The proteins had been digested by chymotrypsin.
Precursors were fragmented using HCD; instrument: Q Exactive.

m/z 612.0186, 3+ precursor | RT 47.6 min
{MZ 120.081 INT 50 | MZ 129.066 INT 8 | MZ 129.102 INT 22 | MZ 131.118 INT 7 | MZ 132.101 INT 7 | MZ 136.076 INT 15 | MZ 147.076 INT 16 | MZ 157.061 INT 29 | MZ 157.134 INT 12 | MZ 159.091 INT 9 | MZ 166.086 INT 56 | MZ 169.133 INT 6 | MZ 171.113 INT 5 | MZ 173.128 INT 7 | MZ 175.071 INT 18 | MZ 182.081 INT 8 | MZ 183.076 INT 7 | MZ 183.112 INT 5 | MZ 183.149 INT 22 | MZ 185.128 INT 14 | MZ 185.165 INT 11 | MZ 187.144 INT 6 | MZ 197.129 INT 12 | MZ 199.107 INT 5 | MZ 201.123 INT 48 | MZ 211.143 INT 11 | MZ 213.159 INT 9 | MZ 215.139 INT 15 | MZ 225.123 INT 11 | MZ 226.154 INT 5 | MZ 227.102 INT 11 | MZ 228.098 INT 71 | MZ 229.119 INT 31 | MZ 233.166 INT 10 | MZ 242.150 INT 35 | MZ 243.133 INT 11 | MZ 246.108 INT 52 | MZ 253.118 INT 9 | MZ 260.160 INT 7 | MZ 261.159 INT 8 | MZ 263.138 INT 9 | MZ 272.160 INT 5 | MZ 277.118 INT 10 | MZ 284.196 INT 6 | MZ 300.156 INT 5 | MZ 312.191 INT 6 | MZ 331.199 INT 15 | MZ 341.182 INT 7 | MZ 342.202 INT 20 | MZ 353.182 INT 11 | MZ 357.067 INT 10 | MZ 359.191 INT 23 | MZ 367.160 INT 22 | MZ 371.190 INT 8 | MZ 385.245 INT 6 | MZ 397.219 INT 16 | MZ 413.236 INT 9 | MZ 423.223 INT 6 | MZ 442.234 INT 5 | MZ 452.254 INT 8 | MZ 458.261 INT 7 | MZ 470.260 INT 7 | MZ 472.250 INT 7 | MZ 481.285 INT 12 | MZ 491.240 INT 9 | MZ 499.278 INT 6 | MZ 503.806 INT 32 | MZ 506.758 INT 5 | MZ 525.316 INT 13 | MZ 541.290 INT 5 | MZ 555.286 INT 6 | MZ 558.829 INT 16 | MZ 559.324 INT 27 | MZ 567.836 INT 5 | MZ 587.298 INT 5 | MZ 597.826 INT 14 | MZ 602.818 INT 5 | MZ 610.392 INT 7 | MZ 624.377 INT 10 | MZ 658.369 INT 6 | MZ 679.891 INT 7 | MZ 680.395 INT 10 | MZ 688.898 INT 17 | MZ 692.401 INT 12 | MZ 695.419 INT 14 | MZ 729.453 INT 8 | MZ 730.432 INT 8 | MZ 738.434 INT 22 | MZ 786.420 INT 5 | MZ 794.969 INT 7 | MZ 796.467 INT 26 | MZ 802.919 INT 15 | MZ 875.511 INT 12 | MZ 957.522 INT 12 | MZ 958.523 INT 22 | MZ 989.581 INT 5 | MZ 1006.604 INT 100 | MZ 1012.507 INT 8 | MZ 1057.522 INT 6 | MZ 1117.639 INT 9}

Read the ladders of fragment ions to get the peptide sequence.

The neutral mass of the precursor (m/z 612.0186, 3+) is 1833.034 Da.

y series | from C-terminus | start H2O + H+ (19.018):
y1 132.101: +113.083 = L/I
y2 260.160: +128.059 = Q
y3 397.219: +137.059 = H
y4 525.316: +128.097 = K
y6 695.419: +170.103 = perhaps A + V, or G + L/I (order unknown)
y7 796.467: +101.048 = T
y9 1006.604: +210.137 = perhaps L/I + P (order unknown)
Going from the last y ion to the whole peptide (MH+): 827.44 = an unassigned stretch

b ions in order from the N-terminus, measured from a proton (1.007):
b2 175.071: +174.064 = maybe S + S
b3 246.108: +71.037 = A
b4 359.191: +113.083 = L/I
b5 458.261: +99.070 = V
b6 587.298: +129.037 = E

The complement of y 1006.604 lies 241.15 from b 587.298: perhaps L/I + Q (order unknown)

From these steps alone: [gap 174.064]ALVE[gap 241.15][gap 210.137]T[gap 170.103]KHQL. I and L are not distinguished.

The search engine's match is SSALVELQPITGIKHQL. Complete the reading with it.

The gap of 174.064 is SS, calculated 174.064.
The gap of 241.15 is LQ, calculated 241.143.
The gap of 210.137 is PI, calculated 210.137.
The gap of 170.103 is GI, calculated 170.106.
The whole peptide comes to 1833.036 Da, against 1833.034 measured.

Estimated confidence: almost certain
Fragment matches: y_1 132.101, a_2 147.076, b_2-H2O 157.061, AL-CO internal 157.134, GI internal 171.113, b_2 175.071, PI-CO internal 183.149, AL internal 185.128, LV-CO internal 185.165, IT-CO internal 187.144, IT-H2O internal 197.129, VE-CO internal 201.123, PI internal 211.143, LV internal 213.159, IT internal 215.139, b_3-H2O 228.098, VE internal 229.119, y_2-H2O 242.150, y_2-NH3 243.133, b_3 246.108, y_2 260.160, SAL internal 272.160, ALV internal 284.196, PIT internal 312.191, a_4 331.199, b_4-H2O 341.182, LVE internal 342.202, ELQ-H2O internal 353.182, b_4 359.191, ELQ internal 371.190, ITGI internal 385.245, y_3 397.219, ALVE internal 413.236, b_5 458.261, VELQ internal 470.260, y_9(2+) 503.806, y_4 525.316, y_10-H2O(2+) 558.829, y_10-NH3(2+) 559.324, y_10(2+) 567.836, b_6 587.298, PITGIK internal 610.392, y_11(2+) 624.377, y_12-H2O(2+) 679.891, y_12-H2O(2+) isotope 680.395, y_12(2+) 688.898, y_6 695.419, y_13(2+) 738.434, y_14(2+) 794.969, y_7 796.467, y_9-NH3 989.581, y_9 1006.604, y_10-NH3 1117.639